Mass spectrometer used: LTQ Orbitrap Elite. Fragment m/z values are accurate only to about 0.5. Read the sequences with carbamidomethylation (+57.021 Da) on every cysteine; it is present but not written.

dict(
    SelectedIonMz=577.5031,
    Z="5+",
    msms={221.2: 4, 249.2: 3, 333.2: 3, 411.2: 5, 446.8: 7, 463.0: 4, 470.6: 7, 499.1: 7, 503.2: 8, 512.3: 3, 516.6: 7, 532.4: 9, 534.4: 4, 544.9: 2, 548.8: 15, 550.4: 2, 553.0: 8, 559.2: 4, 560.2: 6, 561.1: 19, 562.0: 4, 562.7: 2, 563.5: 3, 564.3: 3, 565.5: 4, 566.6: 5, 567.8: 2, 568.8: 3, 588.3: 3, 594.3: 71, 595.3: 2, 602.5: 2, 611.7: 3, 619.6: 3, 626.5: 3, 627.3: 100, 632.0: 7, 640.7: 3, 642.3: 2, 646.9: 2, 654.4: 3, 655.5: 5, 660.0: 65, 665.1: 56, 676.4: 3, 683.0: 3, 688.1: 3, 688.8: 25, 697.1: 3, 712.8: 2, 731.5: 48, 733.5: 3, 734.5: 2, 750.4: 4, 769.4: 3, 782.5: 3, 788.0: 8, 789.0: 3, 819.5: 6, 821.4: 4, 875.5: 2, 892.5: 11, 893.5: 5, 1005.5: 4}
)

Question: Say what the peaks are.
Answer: 532.4 y13+++, 561.1 y14+++ +S, 594.3 y15+++ +V, 627.3 y16+++ +V, 665.1 y17+++ +L, 688.8 y18+++ +A, 731.5 y20+++ +GA, 249.2 b2+ +TF, 750.4 b7+, 821.4 b8+ +A, 892.5 b9+ +A, 553.0 b11++ +LV, 221.2 a2+, 893.5 b9+ iso1

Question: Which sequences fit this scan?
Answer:
1) TFNCGIGAALVVSKDQAEQVLHDVRR, secure

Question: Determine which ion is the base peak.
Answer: What appears at m/z 627.3 is y16+++, namely the last 16 residues (VVSKDQAEQVLHDVRR), charge 3+.

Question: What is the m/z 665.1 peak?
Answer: The signal at m/z 665.1 is annotated y17+++: the last 17 residues (LVVSKDQAEQVLHDVRR), charge 3+.

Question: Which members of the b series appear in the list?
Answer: b2, b7, b8, b9 and b11.

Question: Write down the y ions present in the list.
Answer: y13, y14, y15, y16, y17, y18 and y20.